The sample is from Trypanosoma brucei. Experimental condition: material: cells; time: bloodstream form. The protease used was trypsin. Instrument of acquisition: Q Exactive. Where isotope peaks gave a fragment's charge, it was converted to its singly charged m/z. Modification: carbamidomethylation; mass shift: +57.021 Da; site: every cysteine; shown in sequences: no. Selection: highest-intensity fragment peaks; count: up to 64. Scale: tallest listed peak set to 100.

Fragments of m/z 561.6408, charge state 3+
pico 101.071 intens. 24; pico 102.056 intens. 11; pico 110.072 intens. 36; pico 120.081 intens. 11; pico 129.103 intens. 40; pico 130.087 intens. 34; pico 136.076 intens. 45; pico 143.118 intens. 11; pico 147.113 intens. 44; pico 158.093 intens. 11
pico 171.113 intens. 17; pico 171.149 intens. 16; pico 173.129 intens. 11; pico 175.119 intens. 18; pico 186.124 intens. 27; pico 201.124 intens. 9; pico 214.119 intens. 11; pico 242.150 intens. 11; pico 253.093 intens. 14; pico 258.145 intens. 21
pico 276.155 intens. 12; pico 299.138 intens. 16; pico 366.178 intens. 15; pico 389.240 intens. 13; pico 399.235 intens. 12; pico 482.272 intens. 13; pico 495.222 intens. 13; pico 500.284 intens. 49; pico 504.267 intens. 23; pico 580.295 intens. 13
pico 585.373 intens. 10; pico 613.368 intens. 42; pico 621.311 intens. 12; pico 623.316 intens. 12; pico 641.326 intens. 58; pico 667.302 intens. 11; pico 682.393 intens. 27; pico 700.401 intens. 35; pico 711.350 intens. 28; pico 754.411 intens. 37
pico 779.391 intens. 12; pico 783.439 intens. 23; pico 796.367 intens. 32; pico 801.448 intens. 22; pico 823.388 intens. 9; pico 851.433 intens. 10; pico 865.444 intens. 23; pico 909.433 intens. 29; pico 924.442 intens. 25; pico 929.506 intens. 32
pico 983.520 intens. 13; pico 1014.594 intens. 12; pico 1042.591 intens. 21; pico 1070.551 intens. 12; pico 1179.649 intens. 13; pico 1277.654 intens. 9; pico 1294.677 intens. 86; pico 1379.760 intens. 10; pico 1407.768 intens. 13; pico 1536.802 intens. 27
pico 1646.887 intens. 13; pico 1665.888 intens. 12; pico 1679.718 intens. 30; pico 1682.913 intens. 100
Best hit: RLETLSTQLHDIEK - 99%
Chemical formula: C72H123N21O25
Calculated mass: 1681.8999 Da
Explained intensity: 71%
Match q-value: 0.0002
Protein: Protein FAM184A/B N-terminal domain-containing protein (Tb09.211.1230, Q38E32)
Neutral mass: 1681.901 Da
Residues the ladder does not order: R1-E3
What each peak is: 1682.91 = parent; 1294.68 = b11; 641.33 = y5; 500.28 = b4; 147.11 = y1; 613.37 = b5; 129.10 = y1-H2O; 754.41 = y6; 110.07 = Imm-H; 700.40 = b6; 130.09 = y1-NH3; 929.51 = b8; 682.39 = b6-H2O; 1536.80 = b13; 101.07 = Imm-Q; 504.27 = y4; 783.44 = b7-H2O; 865.44 = y7-NH3; 801.45 = b7; 258.15 = y2-H2O; 1042.59 = b9; 366.18 = int. LHD; 253.09 = int. HD; 1407.77 = b12; 1179.65 = b10; 495.22 = int. HDIE; 389.24 = y3; 482.27 = b4-H2O; 983.52 = y8; 623.32 = y5-H2O; 1070.55 = y9; 399.24 = b3; 1014.59 = a9; 276.16 = y2; 102.06 = Imm-E; 242.15 = int. QL; 173.13 = int. LS-CO; 1379.76 = a12; 585.37 = a5; 201.12 = int. LS; 1277.65 = b11-NH3